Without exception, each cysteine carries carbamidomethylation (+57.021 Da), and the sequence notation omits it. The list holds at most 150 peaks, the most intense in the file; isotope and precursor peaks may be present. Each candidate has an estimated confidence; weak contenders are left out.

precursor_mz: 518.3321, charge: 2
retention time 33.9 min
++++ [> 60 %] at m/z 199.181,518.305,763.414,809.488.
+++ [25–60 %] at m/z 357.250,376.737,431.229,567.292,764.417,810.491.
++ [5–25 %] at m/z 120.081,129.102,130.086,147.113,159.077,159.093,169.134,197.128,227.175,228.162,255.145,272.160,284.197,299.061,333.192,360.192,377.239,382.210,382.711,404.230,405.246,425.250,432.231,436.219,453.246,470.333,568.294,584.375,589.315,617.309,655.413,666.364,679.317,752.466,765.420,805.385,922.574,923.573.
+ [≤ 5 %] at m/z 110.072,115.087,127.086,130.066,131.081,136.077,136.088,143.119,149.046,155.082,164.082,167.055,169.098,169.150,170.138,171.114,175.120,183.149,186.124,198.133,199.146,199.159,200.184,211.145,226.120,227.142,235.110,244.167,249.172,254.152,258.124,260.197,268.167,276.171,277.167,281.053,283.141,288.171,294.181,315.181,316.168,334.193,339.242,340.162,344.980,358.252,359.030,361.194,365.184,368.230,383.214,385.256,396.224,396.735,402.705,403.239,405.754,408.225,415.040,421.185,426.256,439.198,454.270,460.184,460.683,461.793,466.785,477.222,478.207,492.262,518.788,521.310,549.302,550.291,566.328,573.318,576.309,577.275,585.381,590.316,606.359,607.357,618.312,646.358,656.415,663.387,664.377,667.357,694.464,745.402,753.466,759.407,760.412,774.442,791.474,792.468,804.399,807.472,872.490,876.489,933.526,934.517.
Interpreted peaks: y1 at 147.113 | y2 at 260.197 | y3 at 357.250 | y4 at 470.333 | y5 at 584.375 | y6 at 655.413 | y7 at 752.466 | y7++ at 376.737 | y8 at 809.488 | y8++ at 405.246 | y9 at 922.574 | y9++ at 461.793 | b2 at 227.175 | b3 at 284.197 | b6 at 566.328 | y1-H2O at 129.102 | y1-NH3 at 130.086 | y3-H2O at 339.242 | y8-NH3 at 792.468 | y8-NH3++ at 396.735 | b6-NH3 at 549.302 | a2 at 199.181 | GP-CO internal at 127.086 | LG-CO internal at 143.119 | GP internal at 155.082 | PA internal at 169.098 | LG internal at 171.114 | LP-CO internal at 183.149 | LP internal at 211.145 | GPA internal at 226.120 | LGP internal at 268.167 | PAN internal at 283.141 | GPAN internal at 340.162 | PANL internal at 396.224 | PANLPL internal at 606.359 | a2 13C at 200.184 | y3 13C at 358.252 | y7++ 13C at 377.239 | y5 13C at 585.381 | y6 13C at 656.415 | y7 13C at 753.466 | y8 13C at 810.491 | y9 13C at 923.573
Sequences that fit:
1. ILGPANLPLK (confidence 99%)
Modifications: none; Molecular formula: C49H86N12O12; Calculated mass: 1034.6488 Da; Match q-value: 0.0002; Protein match: Angiotensin-converting enzyme (ACE, F6ZSR4); Residues: 133-142; Species: Equus caballus; Neutral mass: 1034.650 Da; Residues whose order the peaks leave open: none

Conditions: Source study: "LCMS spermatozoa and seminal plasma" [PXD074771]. The biological source of the sample is Equus caballus. Recorded for this sample: material: seminal plasma. The peptides result from digestion with trypsin. The fragmentation method was HCD, and the measurements were made on Q Exactive HF.